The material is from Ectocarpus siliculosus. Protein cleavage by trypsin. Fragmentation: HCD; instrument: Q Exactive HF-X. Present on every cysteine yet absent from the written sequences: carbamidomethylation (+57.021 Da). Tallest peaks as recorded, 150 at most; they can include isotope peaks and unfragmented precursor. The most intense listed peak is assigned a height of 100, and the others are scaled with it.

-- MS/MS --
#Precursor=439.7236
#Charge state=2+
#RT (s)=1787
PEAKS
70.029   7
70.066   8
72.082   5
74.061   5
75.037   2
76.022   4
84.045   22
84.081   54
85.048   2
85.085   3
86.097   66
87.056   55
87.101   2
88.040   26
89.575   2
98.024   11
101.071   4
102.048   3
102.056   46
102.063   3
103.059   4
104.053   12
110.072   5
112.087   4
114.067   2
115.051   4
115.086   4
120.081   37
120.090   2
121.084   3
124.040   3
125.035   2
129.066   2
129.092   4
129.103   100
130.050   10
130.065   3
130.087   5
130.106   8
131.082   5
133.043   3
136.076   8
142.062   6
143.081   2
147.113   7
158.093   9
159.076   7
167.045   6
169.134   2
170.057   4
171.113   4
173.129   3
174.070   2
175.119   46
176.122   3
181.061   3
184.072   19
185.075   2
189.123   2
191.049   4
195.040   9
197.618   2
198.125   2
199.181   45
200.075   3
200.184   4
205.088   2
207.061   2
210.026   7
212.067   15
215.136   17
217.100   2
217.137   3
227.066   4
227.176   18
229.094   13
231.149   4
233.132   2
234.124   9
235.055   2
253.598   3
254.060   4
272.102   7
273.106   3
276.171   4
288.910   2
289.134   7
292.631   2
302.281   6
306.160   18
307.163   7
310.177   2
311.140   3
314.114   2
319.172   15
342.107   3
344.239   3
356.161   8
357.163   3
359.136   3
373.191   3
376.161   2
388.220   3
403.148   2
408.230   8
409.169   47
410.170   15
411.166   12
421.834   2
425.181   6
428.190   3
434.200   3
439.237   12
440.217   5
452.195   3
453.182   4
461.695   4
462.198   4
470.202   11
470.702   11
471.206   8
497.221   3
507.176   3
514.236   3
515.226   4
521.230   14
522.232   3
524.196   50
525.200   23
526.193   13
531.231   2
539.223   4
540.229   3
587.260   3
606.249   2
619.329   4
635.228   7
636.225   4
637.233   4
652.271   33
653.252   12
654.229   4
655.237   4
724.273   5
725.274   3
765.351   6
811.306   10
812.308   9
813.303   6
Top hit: ILMSDGSR (prob. 99%)
Modified residues: none
Theoretical neutral mass: 877.4328 Da
Species: Ectocarpus siliculosus
Measured neutral mass: 877.433 Da
Order not shown by the fragments: G6-S7
Fragment annotation:
86.097,immonium L/I
87.101,immonium L/I 13C
88.040,immonium D
104.053,immonium M
112.087,immonium R-NH3
158.093,y1-NH3
175.119,y1
176.122,y1 13C
199.181,a2
200.184,a2 13C
227.176,b2
319.172,y3
434.200,y4
521.230,y5
522.232,y5 13C
652.271,y6
765.351,y7